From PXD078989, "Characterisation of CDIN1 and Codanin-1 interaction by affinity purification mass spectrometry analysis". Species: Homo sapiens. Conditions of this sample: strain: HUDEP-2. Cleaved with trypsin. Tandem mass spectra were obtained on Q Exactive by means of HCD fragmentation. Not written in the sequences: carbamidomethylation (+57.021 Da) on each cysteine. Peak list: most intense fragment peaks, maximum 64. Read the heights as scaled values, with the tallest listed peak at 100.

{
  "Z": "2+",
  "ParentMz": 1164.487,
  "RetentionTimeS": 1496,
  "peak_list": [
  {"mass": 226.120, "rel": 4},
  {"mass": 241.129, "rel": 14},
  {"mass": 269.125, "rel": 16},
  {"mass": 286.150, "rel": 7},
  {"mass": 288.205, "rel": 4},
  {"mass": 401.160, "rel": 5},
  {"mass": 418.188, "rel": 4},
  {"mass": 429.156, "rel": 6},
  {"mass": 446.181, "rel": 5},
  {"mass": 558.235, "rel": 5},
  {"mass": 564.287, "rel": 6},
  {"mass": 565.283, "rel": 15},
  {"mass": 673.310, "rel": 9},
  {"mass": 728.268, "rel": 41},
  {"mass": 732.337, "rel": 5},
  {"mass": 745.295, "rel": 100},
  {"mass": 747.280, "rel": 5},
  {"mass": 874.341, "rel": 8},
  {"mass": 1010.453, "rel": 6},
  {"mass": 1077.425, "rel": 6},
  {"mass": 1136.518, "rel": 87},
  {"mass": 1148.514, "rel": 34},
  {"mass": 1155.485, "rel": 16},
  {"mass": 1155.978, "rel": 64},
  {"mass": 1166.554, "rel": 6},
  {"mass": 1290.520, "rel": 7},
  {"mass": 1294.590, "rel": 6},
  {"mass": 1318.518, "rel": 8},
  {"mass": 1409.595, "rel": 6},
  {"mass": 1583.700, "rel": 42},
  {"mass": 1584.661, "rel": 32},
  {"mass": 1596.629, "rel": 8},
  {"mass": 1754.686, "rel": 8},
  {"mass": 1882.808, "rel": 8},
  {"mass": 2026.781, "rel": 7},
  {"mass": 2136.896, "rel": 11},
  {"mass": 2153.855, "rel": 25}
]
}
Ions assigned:
- b2-NH3+, 269.125
- b2+, 286.150
- a3+, 418.188
- b3-NH3+, 429.156
- b3+, 446.181
- b6-NH3+, 728.268
- y6+, 732.337
- b6+, 745.295
- b7+, 874.341
- y8+, 1010.453
- b19++, 1077.425
- y10-H2O+, 1148.514
- parent-H2O++, 1155.485
- parent-NH3++, 1155.978
- y10+, 1166.554
- a12+, 1290.520
- y12+, 1294.590
- b12+, 1318.518
- y14+, 1583.700
- b14+, 1596.629
- b16+, 1754.686
- y17+, 1882.808
- b19+, 2153.855
Putative IDs:
* RECPSDECGAGVFMASHFDR: 99%
Elemental formula: C95H142N30O33S3
Theoretical neutral mass: 2326.9518 Da
Share of listed intensity explained: 67%
Cleavages seen: 10 of 19
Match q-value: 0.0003
Source protein: Ubiquitin-ribosomal protein eS31 fusion protein (RPS27A, P62979)
Position in protein: 119-138
Organism: Homo sapiens
Measured neutral mass: 2326.959 Da
Order not fixed by the main ion series: R1-E2, P4-D6, G9-A10, G11-V12, F13-M14, A15-S16, H17-D19